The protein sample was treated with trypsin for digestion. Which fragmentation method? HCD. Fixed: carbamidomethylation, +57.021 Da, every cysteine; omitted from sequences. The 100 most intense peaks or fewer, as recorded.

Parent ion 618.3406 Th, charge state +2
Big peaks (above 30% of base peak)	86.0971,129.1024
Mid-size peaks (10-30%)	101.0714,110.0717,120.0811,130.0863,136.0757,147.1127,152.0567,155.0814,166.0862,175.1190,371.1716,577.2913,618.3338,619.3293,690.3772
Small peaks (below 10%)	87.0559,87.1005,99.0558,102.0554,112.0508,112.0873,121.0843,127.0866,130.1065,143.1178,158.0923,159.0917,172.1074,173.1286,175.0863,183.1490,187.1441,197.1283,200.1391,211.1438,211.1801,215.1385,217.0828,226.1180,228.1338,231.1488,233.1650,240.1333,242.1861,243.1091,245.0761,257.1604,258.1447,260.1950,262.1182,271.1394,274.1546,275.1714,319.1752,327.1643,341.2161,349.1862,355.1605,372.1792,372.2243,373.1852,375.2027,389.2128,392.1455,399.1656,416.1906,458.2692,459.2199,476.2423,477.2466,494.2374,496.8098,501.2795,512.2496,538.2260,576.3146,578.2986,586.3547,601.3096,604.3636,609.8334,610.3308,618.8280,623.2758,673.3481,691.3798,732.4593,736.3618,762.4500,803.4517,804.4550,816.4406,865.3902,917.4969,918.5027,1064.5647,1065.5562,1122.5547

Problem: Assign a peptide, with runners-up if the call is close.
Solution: [Carbamyl]-KFNILTSNQK (99%)

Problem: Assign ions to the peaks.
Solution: 129.10 [y1-H2O]; 86.10 [immonium L/I]; 147.11 [y1]; 120.08 [immonium F]; 618.33 [prec++]; 690.38 [y6]; 130.09 [y1-NH3]; 577.29 [y5]; 101.07 [immonium Q]; 130.11 [y1-H2O 13C]; 258.14 [y2-NH3]; 476.24 [y4]; 389.21 [y3]; 416.19 [b3-NH3]; 917.50 [y8]; 803.45 [y7]; 275.17 [y2]; 578.30 [y5 13C]; 609.83 [prec-NH3++]; 691.38 [y6 13C]; 610.33 [prec-NH3++ 13C]; 257.16 [y2-H2O]; 477.25 [y4 13C]; 1064.56 [y9]; 459.22 [y4-NH3]; 804.46 [y7 13C]; 341.22 [int NIL]; 375.20 [int FNI]; 673.35 [y6-NH3]; 87.06 [immonium N]; 87.10 [immonium L/I 13C]; 121.08 [immonium F 13C]; 172.11 [b1]; 319.18 [b2]; 918.50 [y8 13C]
Further peaks fit a co-eluting peptide: HNLEELEQVVYKPQK, 3+, precursor 618.66. Ions: 372.22 [y3]; 494.24 [b4]; 623.28 [b5]; 736.36 [b6]; 762.45 [y6]